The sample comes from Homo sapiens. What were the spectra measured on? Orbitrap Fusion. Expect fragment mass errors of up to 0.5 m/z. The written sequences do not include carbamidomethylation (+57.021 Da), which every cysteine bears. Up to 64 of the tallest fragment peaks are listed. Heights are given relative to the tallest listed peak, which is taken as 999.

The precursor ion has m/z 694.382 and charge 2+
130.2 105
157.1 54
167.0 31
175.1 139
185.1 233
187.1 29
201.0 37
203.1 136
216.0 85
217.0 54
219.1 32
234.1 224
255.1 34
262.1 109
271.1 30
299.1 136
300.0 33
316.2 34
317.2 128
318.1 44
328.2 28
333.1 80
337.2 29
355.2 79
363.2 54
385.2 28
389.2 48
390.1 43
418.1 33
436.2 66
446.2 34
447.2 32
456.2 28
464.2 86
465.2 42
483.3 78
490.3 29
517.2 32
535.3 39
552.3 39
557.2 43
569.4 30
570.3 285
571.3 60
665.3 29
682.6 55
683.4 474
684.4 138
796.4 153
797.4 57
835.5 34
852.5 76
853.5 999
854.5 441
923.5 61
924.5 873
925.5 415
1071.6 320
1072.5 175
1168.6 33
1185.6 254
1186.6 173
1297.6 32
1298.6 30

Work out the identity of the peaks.
* 355.2 = y3
* 483.3 = y4
* 570.3 = y5
* 683.4 = y6
* 796.4 = y7
* 853.5 = y8
* 924.5 = y9
* 1071.6 = y10
* 203.1 = b2
* 317.2 = b3
* 464.2 = b4
* 535.3 = b5
* 167.0 = y1-H2O
* 337.2 = y3-H2O
* 552.3 = y5-H2O
* 665.3 = y6-H2O
* 835.5 = y8-H2O
* 1168.6 = y11-NH3
* 299.1 = b3-H2O
* 446.2 = b4-H2O
* 517.2 = b5-H2O
* 175.1 = a2
* 436.2 = a4
* 185.1 = y1 or b2-H2O
* 1185.6 = y11 or b12-H2O
* 571.3 = y5 isotope
* 684.4 = y6 isotope
* 797.4 = y7 isotope
* 854.5 = y8 isotope
* 925.5 = y9 isotope

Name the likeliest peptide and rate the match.
TTNFAGILSQGLR(+10.01) (prob. 0.99)

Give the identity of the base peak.
Peak at m/z 853.5, assigned y8: the last 8 residues (GILSQGLR), charge 1+.

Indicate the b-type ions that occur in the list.
b2, b3, b4 and b5.

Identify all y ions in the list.
y3, y4, y5, y6, y7, y8, y9 and y10.

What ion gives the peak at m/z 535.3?
m/z 535.3 is due to b5, that is, the first 5 residues (TTNFA), charge 1+.